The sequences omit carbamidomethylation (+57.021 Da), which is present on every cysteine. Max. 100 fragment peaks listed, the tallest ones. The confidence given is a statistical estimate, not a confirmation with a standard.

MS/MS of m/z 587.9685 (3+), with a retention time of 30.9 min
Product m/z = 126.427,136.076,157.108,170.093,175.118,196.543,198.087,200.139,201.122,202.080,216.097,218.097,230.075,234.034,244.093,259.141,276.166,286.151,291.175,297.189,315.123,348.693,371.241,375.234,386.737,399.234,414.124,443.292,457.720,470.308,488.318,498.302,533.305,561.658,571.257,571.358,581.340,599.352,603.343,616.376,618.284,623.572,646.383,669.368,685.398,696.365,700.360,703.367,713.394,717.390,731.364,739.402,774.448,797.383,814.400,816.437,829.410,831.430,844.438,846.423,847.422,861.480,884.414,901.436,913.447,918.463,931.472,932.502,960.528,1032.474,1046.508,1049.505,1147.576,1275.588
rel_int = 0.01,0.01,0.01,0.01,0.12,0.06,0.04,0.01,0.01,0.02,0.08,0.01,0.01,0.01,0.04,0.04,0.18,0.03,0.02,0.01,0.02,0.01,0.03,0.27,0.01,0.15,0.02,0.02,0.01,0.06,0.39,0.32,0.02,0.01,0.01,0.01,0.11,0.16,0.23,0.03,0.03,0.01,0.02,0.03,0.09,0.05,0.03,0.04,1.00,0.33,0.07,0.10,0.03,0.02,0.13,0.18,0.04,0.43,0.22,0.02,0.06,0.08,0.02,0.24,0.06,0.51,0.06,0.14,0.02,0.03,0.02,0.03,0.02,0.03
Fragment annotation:
- y1-18, 157.108
- y1, 175.118
- internal TN-18, 198.087
- internal VT, 201.122
- internal SN, 202.080
- internal TN, 216.097
- internal ND, 230.075
- y2-17, 259.141
- y2, 276.166
- b2, 286.151
- b5-18^2+, 291.175
- a3, 371.241
- y3, 375.234
- b3, 399.234
- b8-17^2+, 457.720
- y4-18, 470.308
- y4, 488.318
- b4, 498.302
- a5, 571.358
- b5-18, 581.340
- b5, 599.352
- y5, 603.343
- a6, 685.398
- b6-17, 696.365
- y6-17, 700.360
- b6, 713.394
- y6, 717.390
- y7-17, 814.400
- a7, 816.437
- y7, 831.430
- b7, 844.438
- y8-17, 901.436
- b8-18, 913.447
- y8, 918.463
- b8, 931.472
- y9-17, 1032.474
- y9, 1049.505
Proposed peptide: REIVTNMSNNDLVTR
Estimated probability: 99%
Mods: none | Molecular formula: C71H124N24O26S | Monoisotopic mass: 1760.8839 Da | Error: -0.1 ppm | Source protein: Pyrroloquinoline quinone-dependent pyranose dehydrogenase beta-propeller domain-containing protein (SMACR_09305, A0A8S8ZWW0) | Location: 137-151 | Precursor neutral mass: 1760.884 Da | Residues whose order the peaks leave open: R1-E2
Likely interfering peptide: NEASGALSGLTR, charge 2, m/z 588.30; its peaks: b2 244.093, y5 533.305, y6 646.383, y8 774.448, y9 861.480

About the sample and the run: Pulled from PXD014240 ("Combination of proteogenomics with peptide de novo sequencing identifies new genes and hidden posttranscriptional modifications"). The biological material was derived from Sordaria macrospora. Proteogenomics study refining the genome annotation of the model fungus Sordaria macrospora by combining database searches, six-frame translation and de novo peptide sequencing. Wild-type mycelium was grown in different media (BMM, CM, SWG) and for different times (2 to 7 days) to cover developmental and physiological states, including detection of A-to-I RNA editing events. Sample conditions: strain: R19027 (wild type); genotype: wild type; genome: PRJNA391581; material: mycelium; time: 7 days; medium: BMM liquid medium; method: trypsin digestion, pH 8. The digest was prepared with trypsin.